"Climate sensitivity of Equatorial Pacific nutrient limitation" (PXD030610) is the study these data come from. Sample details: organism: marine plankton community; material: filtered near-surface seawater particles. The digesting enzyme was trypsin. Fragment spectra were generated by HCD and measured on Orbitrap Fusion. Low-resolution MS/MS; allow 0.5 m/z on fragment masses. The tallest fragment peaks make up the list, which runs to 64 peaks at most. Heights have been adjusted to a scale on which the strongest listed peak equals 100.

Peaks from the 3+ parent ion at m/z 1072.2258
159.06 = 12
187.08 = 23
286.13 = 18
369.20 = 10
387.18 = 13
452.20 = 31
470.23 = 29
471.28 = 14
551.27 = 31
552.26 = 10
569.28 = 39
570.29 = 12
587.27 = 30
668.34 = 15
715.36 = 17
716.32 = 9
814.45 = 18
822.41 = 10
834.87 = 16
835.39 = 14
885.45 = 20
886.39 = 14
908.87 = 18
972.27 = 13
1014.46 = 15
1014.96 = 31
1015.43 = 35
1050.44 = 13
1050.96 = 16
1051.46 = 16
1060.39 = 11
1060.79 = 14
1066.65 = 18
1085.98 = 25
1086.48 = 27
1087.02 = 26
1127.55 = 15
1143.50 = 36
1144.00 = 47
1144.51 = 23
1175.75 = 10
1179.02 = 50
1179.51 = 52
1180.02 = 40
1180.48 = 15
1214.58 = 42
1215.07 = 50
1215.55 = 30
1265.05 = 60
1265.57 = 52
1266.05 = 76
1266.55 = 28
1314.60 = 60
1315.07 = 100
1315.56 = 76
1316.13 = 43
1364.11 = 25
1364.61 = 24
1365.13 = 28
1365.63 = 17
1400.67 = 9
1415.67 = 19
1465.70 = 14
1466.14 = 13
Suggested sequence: SVVTTVVTAADAAGRFPSQNDLEAVQGNIQR 99%
Elemental formula: C136H224N42O48 | Theoretical neutral mass: 3213.6378 Da | Precursor error: +5.5 ppm | Bond coverage: 20 of 30 | Residues whose order the peaks leave open: S1-V2, G14-R15, S18-D21, Q26-N28, I29-R31
Fragment ions:
159.06: a2
187.08: b2
286.13: b3
369.20: b4-H2O
387.18: b4
470.23: b5-H2O
569.28: y5-H2O or b6-H2O
587.27: y5 or b6
668.34: b7-H2O
715.36: y6
716.32: y6 isotope
814.45: y7
822.41: b17++
834.87: y15++
885.45: y8
886.39: y8 isotope
908.87: y16++
1014.46: y9
1015.43: y18++
1050.96: y19++
1086.48: y20++
1127.55: y10
1144.00: y21++
1179.51: y22++
1215.07: y23++
1265.05: y24++
1314.60: y25++ or b26++
1364.11: y26++
1400.67: b28++
1465.70: y28++